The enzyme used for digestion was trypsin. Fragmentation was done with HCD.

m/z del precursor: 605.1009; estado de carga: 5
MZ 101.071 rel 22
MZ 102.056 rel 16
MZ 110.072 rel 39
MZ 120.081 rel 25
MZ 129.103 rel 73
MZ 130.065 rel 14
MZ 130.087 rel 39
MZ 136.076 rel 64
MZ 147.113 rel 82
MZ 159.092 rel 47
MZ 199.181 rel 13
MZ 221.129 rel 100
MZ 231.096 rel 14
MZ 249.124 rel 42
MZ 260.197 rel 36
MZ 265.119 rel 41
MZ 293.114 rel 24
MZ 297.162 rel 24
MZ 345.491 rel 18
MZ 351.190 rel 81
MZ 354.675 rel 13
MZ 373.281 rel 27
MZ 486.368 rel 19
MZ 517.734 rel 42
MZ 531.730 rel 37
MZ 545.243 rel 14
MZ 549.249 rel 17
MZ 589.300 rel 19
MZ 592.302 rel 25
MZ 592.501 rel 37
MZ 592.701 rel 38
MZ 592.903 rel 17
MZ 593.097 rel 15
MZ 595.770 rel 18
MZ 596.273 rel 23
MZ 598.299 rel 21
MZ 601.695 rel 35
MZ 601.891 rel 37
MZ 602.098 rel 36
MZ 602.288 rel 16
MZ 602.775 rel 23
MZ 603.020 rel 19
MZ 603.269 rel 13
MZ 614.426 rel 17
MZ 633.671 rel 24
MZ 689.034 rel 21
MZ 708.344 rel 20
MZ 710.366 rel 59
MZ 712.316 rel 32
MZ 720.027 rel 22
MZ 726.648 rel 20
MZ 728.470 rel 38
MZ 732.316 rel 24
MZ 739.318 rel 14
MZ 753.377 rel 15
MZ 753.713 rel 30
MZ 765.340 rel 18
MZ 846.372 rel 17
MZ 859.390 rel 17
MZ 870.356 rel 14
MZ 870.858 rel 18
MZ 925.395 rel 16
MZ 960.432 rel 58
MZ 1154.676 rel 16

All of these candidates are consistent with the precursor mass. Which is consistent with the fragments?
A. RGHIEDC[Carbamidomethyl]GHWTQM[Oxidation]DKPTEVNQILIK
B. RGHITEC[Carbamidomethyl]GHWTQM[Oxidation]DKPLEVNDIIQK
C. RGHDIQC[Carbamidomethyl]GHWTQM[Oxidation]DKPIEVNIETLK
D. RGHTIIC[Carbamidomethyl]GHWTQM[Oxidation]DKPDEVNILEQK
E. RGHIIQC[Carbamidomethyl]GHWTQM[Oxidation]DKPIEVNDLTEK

A

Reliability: very high, 99%
Peak assignments:
m/z 101.071: Imm-Q
m/z 102.056: Imm-E
m/z 110.072: Imm-H
m/z 129.103: y(1)-H2O
m/z 130.087: y(1)-NH3
m/z 147.113: y(1)
m/z 159.092: Imm-W
m/z 260.197: y(2)
m/z 297.162: b(5)^2
m/z 351.190: b(3)
m/z 354.675: b(6)^2
m/z 373.281: y(3)
m/z 486.368: y(4)
m/z 531.730: b(9)^2
m/z 592.302: precursor-CH4SO^5
m/z 592.501: precursor-CH4SO^5 iso1
m/z 592.701: precursor-CH4SO^5 iso2
m/z 592.903: precursor-CH4SO^5 iso3
m/z 601.695: precursor-NH3^5
m/z 601.891: precursor-NH3^5 iso1
m/z 614.426: y(5)
m/z 708.344: b(6)
m/z 728.470: y(6)
m/z 732.316: b(18)^3
m/z 739.318: b(12)^2
m/z 765.340: b(19)^3
m/z 870.356: b(14)^2
m/z 870.858: b(14)^2 iso1
m/z 925.395: b(8)
m/z 1154.676: y(10)